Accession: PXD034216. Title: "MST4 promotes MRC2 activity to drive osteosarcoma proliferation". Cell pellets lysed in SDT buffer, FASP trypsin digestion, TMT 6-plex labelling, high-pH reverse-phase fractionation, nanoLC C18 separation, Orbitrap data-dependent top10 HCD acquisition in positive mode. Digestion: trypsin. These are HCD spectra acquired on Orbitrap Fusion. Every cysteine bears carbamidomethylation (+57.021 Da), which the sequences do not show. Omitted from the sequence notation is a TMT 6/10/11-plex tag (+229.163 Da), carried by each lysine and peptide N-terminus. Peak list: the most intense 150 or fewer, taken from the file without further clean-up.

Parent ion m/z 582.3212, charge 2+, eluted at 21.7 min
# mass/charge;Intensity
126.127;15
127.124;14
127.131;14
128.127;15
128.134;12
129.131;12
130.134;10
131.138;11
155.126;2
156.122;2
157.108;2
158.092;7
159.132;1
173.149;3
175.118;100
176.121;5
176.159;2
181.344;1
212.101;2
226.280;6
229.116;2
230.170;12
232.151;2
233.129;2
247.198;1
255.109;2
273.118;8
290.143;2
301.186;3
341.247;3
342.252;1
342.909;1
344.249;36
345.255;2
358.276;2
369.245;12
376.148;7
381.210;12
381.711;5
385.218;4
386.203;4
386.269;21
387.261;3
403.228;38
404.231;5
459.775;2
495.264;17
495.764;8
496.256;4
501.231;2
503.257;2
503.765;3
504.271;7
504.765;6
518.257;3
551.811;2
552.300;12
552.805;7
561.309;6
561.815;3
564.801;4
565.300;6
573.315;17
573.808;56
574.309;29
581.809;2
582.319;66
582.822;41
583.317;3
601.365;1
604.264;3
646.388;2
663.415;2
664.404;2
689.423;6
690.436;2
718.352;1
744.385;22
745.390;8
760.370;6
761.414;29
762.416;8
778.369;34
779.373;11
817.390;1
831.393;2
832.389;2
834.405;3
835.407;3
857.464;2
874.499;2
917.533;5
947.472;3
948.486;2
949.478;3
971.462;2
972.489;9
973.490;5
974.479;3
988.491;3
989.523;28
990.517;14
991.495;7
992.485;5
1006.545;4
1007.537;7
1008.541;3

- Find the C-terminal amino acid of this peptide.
  R, that is, arginine.

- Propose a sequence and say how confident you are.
  RPYDLDR (prob. 98%)

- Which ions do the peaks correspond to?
  126.127 is reporter ion; 127.124 is reporter ion; 127.131 is reporter ion; 128.127 is reporter ion; 128.134 is reporter ion; 129.131 is reporter ion; 130.134 is reporter ion; 131.138 is reporter ion; 157.108 is y1-18; 158.092 is y1-17; 175.118 is y1; 176.121 is y1 M+1; 229.116 is int. DL; 230.170 is intact tag; 273.118 is y2-17; 290.143 is y2; 358.276 is a1; 376.148 is int. PYD; 381.210 is b4^2; 381.711 is b4^2 M+1; 385.218 is y3-18; 386.203 is y3-17; 386.269 is b1; 403.228 is y3; 404.231 is y3 M+1; 495.264 is b6^2; 495.764 is b6^2 M+1; 501.231 is y4-17; 518.257 is y4; 573.315 is parent-18^2; 573.808 is parent-17^2; 574.309 is parent-17^2 M+1; 582.319 is parent^2; 582.822 is parent^2 M+1; 604.264 is int. PYDLD; 646.388 is b3; 744.385 is b4-17; 745.390 is b4-17 M+1; 760.370 is y6-18; 761.414 is b4; 762.416 is b4 M+1; 778.369 is y6; 779.373 is y6 M+1; 857.464 is b5-17; 874.499 is b5; 972.489 is b6-17; 973.490 is b6-17 M+1; 989.523 is b6

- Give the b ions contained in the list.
  b1, b3, b4, b5 and b6.

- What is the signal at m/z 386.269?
  Ion: b1. m/z: 386.269. Corresponds to the first residue (R), charge 1+.

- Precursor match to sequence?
  Compared with the calculated m/z (582.3222), the error amounts to -1.6 ppm.